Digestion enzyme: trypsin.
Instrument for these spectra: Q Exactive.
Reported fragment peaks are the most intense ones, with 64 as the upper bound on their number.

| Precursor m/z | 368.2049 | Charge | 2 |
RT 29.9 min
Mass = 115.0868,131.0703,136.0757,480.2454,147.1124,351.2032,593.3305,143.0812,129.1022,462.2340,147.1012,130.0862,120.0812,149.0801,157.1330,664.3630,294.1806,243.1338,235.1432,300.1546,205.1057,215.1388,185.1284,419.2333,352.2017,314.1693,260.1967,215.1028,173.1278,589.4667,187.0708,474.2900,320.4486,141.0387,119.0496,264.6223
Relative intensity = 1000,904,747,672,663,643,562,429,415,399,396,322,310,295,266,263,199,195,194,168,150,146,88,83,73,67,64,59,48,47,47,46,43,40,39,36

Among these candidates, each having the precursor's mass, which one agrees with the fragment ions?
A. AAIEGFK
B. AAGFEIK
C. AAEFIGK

The answer is A, AAIEGFK.

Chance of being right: 99%
Assigned peaks:
  147.1124 y1
  294.1806 y2
  351.2032 y3
  480.2454 y4
  593.3305 y5
  664.3630 y6
  143.0812 b2
  129.1022 y1-H2O
  130.0862 y1-NH3
  462.2340 y4-H2O
  115.0868 a2
  157.1330 int(AI-CO)
  185.1284 int(AI)
  187.0708 int(EG)
  215.1388 int(IE-CO)
  243.1338 int(IE)
  300.1546 int(IEG)
  314.1693 int(AIE)
  120.0812 imm. F